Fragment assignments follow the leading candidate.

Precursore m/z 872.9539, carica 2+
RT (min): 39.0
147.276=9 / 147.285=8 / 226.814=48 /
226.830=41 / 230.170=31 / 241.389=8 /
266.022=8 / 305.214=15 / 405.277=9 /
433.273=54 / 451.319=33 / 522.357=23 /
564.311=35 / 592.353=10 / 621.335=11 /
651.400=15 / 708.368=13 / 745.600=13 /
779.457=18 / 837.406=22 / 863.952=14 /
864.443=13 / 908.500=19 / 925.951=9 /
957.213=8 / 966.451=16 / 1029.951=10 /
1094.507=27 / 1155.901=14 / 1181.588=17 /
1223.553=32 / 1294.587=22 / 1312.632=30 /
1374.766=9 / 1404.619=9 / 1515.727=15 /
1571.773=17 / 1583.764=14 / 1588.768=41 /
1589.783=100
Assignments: 451.319 y1; 522.357 y2; 651.400 y3; 779.457 y4; 908.500 y5; 1181.588 y8; 1312.632 y9; 433.273 b1; 564.311 b2; 621.335 b3; 708.368 b4; 837.406 b5; 966.451 b6; 1094.507 b7; 1223.553 b8; 1294.587 b9; 405.277 a1; 863.952 precursor-H2O++; 864.443 precursor-NH3++; 305.214 whole tag
Interpretation: [TMTpro]-QMGSEEQEAK[TMTpro] (confident)
Modifications: a TMTpro tag on the N-terminus and a TMTpro tag on K10
Molecular formula: C60[13C]14H123N15[15N]4O26S
Calculated monoisotopic mass: 1743.8958 Da
Explained intensity: 51%
Bond coverage: 9 of 9
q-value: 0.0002
Precursor neutral mass: 1743.893 Da
Stretches of unproven order: none

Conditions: Digestion was done with trypsin. The instrument was Orbitrap Fusion Lumos.